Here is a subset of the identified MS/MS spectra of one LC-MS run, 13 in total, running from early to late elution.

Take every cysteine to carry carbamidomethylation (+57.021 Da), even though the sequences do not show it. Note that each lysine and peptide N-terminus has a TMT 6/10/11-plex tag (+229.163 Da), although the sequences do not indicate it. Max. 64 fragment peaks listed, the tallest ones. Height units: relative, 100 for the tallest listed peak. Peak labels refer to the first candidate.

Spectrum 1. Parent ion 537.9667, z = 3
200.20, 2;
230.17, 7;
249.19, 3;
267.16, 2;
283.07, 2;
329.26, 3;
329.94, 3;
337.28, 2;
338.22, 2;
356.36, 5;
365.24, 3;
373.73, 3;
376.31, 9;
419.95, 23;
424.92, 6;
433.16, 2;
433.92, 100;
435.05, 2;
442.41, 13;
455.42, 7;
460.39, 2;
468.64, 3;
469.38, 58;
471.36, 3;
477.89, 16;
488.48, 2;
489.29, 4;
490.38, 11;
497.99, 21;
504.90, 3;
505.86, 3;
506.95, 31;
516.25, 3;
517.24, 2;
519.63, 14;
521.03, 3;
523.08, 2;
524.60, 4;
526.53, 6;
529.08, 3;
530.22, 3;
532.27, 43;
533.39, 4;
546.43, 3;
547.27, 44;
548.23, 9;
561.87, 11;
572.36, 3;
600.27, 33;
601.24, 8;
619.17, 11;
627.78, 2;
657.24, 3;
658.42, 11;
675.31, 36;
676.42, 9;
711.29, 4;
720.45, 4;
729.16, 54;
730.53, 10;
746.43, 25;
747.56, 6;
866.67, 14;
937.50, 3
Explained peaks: {"y5++": 373.73, "y1": 376.31, "b5++": 433.92, "y6++": 442.41, "b6++": 469.38, "b2": 471.36, "y2": 490.38, "y7-H2O++": 497.99, "y7++": 506.95, "parent-H2O+++": 532.27, "y3": 547.27, "y3 M+1": 548.23, "b8++": 561.87, "a3": 572.36, "b3": 600.27, "b3 M+1": 601.24, "b9++": 619.17, "y4-NH3": 658.42, "y4": 675.31, "y4 M+1": 676.42, "b4": 729.16, "y5": 746.43, "y5 M+1": 747.56, "b6": 937.50}
Matches: {"LQEEHAQGNK": 0.99}

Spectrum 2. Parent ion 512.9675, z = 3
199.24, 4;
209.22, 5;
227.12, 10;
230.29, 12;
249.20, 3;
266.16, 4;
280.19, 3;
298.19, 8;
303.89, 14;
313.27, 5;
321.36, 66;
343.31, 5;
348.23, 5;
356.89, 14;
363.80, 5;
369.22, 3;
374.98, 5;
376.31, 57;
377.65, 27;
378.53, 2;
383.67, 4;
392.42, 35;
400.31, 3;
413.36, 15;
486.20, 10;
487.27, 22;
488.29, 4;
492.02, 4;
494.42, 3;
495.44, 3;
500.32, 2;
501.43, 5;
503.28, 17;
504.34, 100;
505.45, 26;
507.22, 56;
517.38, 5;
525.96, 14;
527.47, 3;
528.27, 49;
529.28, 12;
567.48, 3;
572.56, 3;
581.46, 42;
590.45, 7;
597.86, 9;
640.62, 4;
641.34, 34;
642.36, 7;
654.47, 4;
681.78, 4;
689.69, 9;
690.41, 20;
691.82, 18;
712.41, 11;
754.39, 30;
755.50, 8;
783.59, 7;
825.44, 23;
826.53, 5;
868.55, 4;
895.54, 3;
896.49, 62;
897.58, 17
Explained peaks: {"y3++": 321.36, "b1": 343.31, "y4++": 356.89, "y1": 376.31, "b5++": 377.65, "y5++": 392.42, "b2": 400.31, "b6++": 413.36, "y2-NH3": 487.27, "y2-NH3 M+1": 488.29, "a3": 500.32, "y2": 504.34, "parent-H2O+++": 507.22, "b8++": 517.38, "b3": 528.27, "b3 M+1": 529.28, "b9++": 581.46, "y9++": 597.86, "y3": 641.34, "y3 M+1": 642.36, "y4": 712.41, "b5": 754.39, "b5 M+1": 755.50, "y5": 783.59, "b6": 825.44, "b6 M+1": 826.53, "b7": 896.49, "b7 M+1": 897.58}
Matches: {"IGQPEAAHQK": 0.99}

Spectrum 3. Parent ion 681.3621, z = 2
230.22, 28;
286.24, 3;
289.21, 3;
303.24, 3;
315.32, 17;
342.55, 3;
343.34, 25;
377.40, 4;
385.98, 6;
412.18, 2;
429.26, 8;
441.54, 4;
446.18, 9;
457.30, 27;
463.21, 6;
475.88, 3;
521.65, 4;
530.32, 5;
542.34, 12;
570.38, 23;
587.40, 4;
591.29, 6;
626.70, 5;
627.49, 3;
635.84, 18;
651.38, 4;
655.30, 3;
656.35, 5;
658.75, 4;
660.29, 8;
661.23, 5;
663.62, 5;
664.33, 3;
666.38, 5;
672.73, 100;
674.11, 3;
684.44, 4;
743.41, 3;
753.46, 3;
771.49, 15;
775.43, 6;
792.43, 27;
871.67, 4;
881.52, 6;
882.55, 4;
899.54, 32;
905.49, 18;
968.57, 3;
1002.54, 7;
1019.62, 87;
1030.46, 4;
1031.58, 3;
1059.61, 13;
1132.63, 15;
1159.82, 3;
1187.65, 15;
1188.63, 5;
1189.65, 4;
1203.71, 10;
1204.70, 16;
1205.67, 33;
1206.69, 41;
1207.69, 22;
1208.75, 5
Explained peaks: {"y2-NH3": 286.24, "y2": 303.24, "a1": 315.32, "b1": 343.34, "a2": 429.26, "y3-NH3": 446.18, "b2": 457.30, "y3": 463.21, "a3": 542.34, "b3": 570.38, "y4": 591.29, "y5-H2O": 660.29, "b4-H2O": 666.38, "parent-H2O++": 672.73, "b4": 684.44, "b5-H2O": 753.46, "b5": 771.49, "y6-NH3": 775.43, "y6": 792.43, "a6": 871.67, "b6-H2O": 881.52, "b6": 899.54, "y7": 905.49, "y8-NH3": 1002.54, "y8": 1019.62, "b7": 1059.61, "b8": 1187.65, "b8 M+1": 1188.63}
Matches: {"INLNSQCQR": 0.99}

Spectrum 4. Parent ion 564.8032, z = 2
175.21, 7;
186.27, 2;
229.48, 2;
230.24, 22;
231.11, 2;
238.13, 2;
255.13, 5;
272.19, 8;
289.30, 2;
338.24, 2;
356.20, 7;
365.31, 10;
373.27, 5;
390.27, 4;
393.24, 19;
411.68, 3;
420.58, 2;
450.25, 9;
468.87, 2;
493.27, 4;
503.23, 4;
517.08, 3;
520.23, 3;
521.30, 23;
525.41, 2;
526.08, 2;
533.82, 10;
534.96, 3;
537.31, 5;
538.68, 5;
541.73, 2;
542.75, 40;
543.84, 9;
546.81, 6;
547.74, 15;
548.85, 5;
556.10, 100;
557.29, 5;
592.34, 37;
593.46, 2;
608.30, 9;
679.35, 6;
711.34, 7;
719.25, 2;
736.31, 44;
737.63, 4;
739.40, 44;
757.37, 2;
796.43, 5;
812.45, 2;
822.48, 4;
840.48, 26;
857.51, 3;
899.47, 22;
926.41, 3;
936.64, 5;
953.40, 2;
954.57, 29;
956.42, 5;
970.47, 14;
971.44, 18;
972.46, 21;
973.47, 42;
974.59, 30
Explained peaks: {"y1": 175.21, "y2-NH3": 272.19, "y2": 289.30, "a1": 365.31, "y3-NH3": 373.27, "y3": 390.27, "b1": 393.24, "b2": 450.25, "a3": 493.27, "b3-H2O": 503.23, "y4-NH3": 520.23, "b3": 521.30, "y4": 537.31, "parent-H2O++": 556.10, "b4": 592.34, "b4 M+1": 593.46, "y5": 608.30, "y6": 679.35, "y7": 736.31, "b5": 739.40, "a6": 812.45, "b6-H2O": 822.48, "b6": 840.48, "b7": 954.57}
Matches: {"YGAAFTNR": 0.99}

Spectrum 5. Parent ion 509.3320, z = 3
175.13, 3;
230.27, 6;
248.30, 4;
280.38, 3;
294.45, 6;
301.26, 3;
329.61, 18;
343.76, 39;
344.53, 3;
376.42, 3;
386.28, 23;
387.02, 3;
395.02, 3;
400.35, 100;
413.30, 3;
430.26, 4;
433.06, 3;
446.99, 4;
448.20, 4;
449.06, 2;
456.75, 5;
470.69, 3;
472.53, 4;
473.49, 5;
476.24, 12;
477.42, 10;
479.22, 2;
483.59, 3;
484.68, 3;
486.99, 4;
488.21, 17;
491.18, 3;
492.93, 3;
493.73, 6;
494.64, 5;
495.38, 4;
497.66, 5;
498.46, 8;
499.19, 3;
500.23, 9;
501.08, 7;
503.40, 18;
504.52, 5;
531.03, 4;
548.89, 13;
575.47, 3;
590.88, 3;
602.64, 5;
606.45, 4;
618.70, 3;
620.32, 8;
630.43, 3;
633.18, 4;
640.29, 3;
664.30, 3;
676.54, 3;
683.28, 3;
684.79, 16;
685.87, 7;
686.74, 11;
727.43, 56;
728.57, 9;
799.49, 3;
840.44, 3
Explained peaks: {"y1": 175.13, "b2++": 343.76, "b3++": 400.35, "y4": 430.26, "b5++": 498.46, "parent-H2O+++": 503.40, "b6++": 548.89, "y6": 630.43, "b2": 686.74, "y7": 727.43, "y7 M+1": 728.57, "b3": 799.49, "y8": 840.44}
Matches: {"KVIPVTPASR": 0.99}

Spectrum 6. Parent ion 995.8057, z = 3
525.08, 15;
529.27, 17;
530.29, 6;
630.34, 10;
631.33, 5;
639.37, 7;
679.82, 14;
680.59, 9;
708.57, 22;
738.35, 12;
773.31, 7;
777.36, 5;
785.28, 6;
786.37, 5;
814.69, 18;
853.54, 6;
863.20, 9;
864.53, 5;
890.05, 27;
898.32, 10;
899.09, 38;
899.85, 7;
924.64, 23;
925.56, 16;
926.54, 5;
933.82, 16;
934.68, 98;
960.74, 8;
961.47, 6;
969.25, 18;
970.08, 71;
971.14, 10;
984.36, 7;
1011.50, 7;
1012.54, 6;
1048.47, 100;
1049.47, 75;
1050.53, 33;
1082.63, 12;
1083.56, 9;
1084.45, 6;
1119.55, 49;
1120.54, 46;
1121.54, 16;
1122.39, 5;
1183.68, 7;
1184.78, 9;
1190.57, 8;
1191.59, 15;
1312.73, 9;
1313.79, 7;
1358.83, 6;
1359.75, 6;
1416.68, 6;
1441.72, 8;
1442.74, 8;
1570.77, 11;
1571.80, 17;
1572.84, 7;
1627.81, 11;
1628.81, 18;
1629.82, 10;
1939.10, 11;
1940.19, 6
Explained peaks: {"y9++": 525.08, "y4": 529.27, "y4 M+1": 530.29, "y5": 630.34, "b3": 639.37, "y13++": 679.82, "y14++": 708.57, "b4": 738.35, "y6": 777.36, "b13++": 814.69, "b5": 853.54, "b14++": 863.20, "y7": 864.53, "b15++": 898.32, "b6": 924.64, "b6 M+1": 925.56, "b16++": 933.82, "b7": 1011.50, "y9": 1048.47, "y9 M+1": 1049.47, "b8": 1082.63, "b8 M+1": 1083.56, "y10": 1119.55, "b9": 1183.68, "y11": 1190.57, "b10": 1312.73, "b10 M+1": 1313.79, "y13": 1358.83, "y13 M+1": 1359.75, "b11": 1441.72, "b11 M+1": 1442.74, "b12": 1570.77, "b13": 1627.81}
Matches: {"FYVVDASATEEEGPAAAPSSM(ox)TPEQR": 0.99}

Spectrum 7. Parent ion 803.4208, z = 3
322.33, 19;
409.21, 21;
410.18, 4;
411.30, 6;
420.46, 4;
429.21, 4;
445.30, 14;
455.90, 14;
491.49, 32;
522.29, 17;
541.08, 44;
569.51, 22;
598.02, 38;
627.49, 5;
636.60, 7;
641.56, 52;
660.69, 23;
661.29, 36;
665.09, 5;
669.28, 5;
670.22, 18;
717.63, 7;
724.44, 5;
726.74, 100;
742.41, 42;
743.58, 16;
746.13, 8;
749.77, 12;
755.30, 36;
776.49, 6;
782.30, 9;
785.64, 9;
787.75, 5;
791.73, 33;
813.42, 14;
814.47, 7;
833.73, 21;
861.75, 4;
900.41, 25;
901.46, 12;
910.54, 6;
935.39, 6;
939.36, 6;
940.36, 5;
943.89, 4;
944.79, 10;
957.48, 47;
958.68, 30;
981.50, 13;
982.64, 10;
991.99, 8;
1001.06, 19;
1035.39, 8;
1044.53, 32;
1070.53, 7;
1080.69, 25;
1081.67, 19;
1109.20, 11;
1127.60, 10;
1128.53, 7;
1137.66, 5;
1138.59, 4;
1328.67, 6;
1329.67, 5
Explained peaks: {"y2": 322.33, "y3": 409.21, "y3 M+1": 410.18, "b3": 445.30, "b8++": 455.90, "b9++": 491.49, "y4": 522.29, "b10++": 541.08, "b11++": 569.51, "b12++": 598.02, "y13-H2O++": 627.49, "y13++": 636.60, "b13++": 641.56, "y14++": 665.09, "y5": 669.28, "b14++": 670.22, "b15-H2O++": 717.63, "b6-H2O": 724.44, "b15++": 726.74, "b6": 742.41, "b6 M+1": 743.58, "b16-H2O++": 746.13, "y16++": 749.77, "b16++": 755.30, "y17-H2O++": 776.49, "y17++": 785.64, "y7": 813.42, "y7 M+1": 814.47, "y8": 900.41, "y8 M+1": 901.46, "b8": 910.54, "y9": 957.48, "b9": 981.50, "b22++": 1044.53, "y10": 1070.53, "b10": 1080.69, "b10 M+1": 1081.67, "y11": 1127.60, "y11 M+1": 1128.53, "b11": 1137.66, "b11 M+1": 1138.59, "y14": 1328.67, "y14 M+1": 1329.67}
Matches: {"GSAPVTPAAVGGSGLGSSGM(ox)LSFR": 0.99}

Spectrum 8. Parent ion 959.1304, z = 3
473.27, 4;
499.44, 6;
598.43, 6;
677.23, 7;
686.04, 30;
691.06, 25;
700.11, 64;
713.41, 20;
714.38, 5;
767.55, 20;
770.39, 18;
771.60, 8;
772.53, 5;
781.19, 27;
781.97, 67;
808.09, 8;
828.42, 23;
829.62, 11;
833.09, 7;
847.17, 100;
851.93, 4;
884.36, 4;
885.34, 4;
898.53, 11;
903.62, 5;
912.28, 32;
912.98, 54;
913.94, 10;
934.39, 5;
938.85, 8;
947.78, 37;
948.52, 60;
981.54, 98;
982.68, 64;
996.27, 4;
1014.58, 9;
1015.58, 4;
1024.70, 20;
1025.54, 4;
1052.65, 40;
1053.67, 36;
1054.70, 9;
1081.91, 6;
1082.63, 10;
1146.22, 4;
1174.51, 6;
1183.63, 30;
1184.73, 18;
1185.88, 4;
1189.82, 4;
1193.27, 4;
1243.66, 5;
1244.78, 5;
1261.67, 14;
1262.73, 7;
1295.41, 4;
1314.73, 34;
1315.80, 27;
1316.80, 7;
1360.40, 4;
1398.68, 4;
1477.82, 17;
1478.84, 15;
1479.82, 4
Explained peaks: {"y4": 473.27, "b3": 499.44, "b4": 598.43, "b11-H2O++": 691.06, "b11++": 700.11, "b5": 713.41, "b5 M+1": 714.38, "y7": 770.39, "b12++": 781.19, "y14++": 808.09, "b6": 828.42, "b13++": 847.17, "y8": 884.36, "b7": 885.34, "b14++": 912.28, "b15++": 947.78, "y9": 981.54, "y9 M+1": 982.68, "b8": 1014.58, "b8 M+1": 1015.58, "y18++": 1024.70, "y10": 1052.65, "y19++": 1081.91, "b9": 1174.51, "y11": 1183.63, "y11 M+1": 1184.73, "b10-H2O": 1243.66, "b10": 1261.67, "b10 M+1": 1262.73, "y23++": 1295.41, "y12": 1314.73, "y12 M+1": 1315.80, "b11": 1398.68, "y13": 1477.82, "y13 M+1": 1478.84}
Matches: {"GLVVDDGECSHYMMAPNPSLANIR": 0.99}

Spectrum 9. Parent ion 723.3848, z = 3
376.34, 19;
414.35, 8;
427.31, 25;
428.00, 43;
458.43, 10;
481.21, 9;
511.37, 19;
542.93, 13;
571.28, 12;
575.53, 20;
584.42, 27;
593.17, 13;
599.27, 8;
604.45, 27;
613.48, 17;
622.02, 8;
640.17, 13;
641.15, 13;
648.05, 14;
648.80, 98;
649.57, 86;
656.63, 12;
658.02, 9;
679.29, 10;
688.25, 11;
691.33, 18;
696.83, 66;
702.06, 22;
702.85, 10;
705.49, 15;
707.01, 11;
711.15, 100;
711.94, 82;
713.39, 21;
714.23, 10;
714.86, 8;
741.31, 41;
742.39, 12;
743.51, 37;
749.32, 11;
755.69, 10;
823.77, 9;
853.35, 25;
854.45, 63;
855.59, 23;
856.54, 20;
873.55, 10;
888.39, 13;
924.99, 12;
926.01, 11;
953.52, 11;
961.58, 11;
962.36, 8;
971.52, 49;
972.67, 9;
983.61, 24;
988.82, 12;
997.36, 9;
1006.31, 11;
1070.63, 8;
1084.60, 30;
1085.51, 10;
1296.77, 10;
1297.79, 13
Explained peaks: {"y7++": 428.00, "b2": 458.43, "y4": 511.37, "y9++ or b8++": 542.93, "y15+++ or b3": 571.28, "b9-H2O++": 584.42, "y10++": 599.27, "b10-H2O++": 648.80, "b10++": 658.02, "y12++": 713.39, "y6": 741.31, "y6 M+1": 742.39, "b5": 743.51, "y7": 854.45, "y7 M+1": 855.59, "b7": 971.52, "b7 M+1": 972.67, "y8": 983.61, "y9 or b8": 1084.60, "b10-H2O": 1296.77}
Matches: {"EVLGDLDLTEITEHQAR": 0.99}

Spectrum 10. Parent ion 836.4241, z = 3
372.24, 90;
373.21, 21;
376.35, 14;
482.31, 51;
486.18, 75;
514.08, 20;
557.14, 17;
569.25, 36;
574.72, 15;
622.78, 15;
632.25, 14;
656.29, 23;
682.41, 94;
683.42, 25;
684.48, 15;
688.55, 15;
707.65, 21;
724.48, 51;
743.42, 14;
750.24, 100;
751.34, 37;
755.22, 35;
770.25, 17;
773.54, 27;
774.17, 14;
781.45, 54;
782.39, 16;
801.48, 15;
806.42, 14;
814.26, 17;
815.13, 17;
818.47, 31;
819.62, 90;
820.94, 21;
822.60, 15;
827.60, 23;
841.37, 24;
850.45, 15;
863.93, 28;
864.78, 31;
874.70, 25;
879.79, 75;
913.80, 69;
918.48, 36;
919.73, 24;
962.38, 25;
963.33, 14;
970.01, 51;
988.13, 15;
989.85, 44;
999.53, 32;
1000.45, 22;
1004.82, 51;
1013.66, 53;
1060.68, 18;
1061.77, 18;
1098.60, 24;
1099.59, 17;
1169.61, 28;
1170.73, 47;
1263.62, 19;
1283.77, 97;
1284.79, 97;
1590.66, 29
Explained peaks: {"y4": 482.31, "y5": 569.25, "b8++": 574.72, "y12++": 622.78, "b9++": 632.25, "y6": 682.41, "y6 M+1": 683.42, "y19+++": 707.65, "b11++": 724.48, "b5": 750.24, "b5 M+1": 751.34, "y14++": 773.54, "y7": 781.45, "y7 M+1": 782.39, "b14++": 863.93, "y16++": 879.79, "b15++": 913.80, "y8": 918.48, "b7": 962.38, "b7 M+1": 963.33, "b16++": 970.01, "b17++": 1013.66, "y19++ or y10": 1060.68, "b9": 1263.62}
Matches: {"SACSDPDWDLAAAHVLSPPLR": 0.99}

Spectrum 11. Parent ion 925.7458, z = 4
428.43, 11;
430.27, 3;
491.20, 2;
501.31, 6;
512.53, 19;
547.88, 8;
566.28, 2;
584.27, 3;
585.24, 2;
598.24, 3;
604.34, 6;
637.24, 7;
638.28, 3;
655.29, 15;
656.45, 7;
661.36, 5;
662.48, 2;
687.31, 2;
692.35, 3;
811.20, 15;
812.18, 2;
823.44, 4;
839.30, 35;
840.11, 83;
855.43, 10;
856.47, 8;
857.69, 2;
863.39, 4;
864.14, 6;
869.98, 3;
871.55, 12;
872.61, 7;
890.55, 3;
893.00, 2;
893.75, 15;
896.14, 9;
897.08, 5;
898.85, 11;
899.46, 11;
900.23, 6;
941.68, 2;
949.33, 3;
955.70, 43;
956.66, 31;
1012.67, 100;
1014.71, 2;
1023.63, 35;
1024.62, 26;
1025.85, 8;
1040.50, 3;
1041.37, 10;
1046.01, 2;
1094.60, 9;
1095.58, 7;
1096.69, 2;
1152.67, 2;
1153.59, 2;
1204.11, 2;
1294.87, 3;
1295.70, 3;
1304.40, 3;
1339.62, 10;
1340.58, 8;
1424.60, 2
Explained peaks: {"y9++": 428.43, "y4": 430.27, "y5": 501.31, "y11++": 512.53, "y6-H2O": 598.24, "b4": 661.36, "b4 M+1": 662.48, "y7": 687.31, "y17++": 811.20, "y18++": 839.30, "y9": 855.43, "b6": 871.55, "b6 M+1": 872.61, "y19++": 896.14, "b17++": 955.70, "y11": 1023.63, "y11 M+1": 1024.62, "y12": 1094.60, "b25++": 1339.62}
Matches: {"FNIGPIGPSAQADLDAILGPQTSLAPAPAADAPASR": 0.90}

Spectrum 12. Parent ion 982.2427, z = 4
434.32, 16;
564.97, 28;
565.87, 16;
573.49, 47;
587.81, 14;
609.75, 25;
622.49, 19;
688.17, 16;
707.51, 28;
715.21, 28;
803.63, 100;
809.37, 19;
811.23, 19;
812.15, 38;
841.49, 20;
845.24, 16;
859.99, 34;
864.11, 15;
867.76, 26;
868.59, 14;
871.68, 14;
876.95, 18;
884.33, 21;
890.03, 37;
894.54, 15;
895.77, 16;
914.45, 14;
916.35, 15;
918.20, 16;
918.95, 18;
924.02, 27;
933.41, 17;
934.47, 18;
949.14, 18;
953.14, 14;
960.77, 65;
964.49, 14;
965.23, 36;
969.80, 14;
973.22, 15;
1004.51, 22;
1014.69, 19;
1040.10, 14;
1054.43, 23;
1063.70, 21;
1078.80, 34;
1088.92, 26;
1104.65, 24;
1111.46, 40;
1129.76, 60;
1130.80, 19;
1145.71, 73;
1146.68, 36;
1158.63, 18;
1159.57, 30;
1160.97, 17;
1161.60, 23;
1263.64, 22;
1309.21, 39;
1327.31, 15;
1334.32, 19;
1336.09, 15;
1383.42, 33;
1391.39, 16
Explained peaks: {"y9++": 573.49, "b5": 715.21, "b6": 812.15, "b13++": 859.99, "y16++": 960.77, "y17++": 1004.51, "y18++": 1040.10, "b8": 1054.43, "y19++": 1104.65, "y9": 1145.71, "y9 M+1": 1146.68, "y20++": 1160.97, "b20++": 1263.64, "b23++": 1391.39}
Matches: {"GTAQQPEIYFQLLEASNNEYAALPEIVQEQM(ox)R": 0.90}

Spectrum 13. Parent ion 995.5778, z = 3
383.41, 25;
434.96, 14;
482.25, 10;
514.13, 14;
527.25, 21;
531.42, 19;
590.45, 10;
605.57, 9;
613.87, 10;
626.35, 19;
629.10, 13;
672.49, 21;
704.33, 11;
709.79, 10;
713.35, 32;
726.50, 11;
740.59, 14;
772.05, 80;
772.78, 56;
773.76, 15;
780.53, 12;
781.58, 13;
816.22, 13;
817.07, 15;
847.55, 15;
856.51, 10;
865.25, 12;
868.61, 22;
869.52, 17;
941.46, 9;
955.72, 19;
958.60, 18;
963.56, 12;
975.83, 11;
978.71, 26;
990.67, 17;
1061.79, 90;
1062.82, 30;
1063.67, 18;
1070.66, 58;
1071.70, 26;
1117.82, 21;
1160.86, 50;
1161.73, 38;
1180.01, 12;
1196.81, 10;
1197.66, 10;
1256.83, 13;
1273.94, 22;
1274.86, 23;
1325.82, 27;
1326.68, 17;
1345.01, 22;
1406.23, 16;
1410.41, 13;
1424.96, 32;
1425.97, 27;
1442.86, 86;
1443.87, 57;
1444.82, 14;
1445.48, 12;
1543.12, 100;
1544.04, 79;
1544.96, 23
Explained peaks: {"y3-H2O": 383.41, "y9++": 531.42, "b5": 740.59, "y14++": 772.05, "y6": 780.53, "b15-H2O++": 847.55, "y16++": 865.25, "b7": 868.61, "b8": 955.72, "y8": 990.67, "y9": 1061.79, "y9 M+1": 1062.82, "b9": 1070.66, "b9 M+1": 1071.70, "y10": 1160.86, "y10 M+1": 1161.73, "b10": 1256.83, "y11": 1273.94, "b11-H2O": 1325.82, "b11-H2O M+1": 1326.68, "y12": 1345.01, "b25++": 1406.23, "b12-H2O": 1424.96, "b12-H2O M+1": 1425.97, "b12": 1442.86, "b12 M+1": 1443.87, "y14": 1543.12, "y14 M+1": 1544.04}
Matches: {"VLALNGASDWSVPTALVAPLHELLLR": 0.99}

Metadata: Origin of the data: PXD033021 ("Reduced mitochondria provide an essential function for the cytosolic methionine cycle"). Sample species: Paratrimastix pyriformis. Sample details: material: cells; tmt channels: differential centrifugation subcellular fractions (LOPIT). Cleavage enzyme: trypsin. Setup: Orbitrap Fusion, CID. Low-resolution MS/MS; allow 0.5 m/z on fragment masses.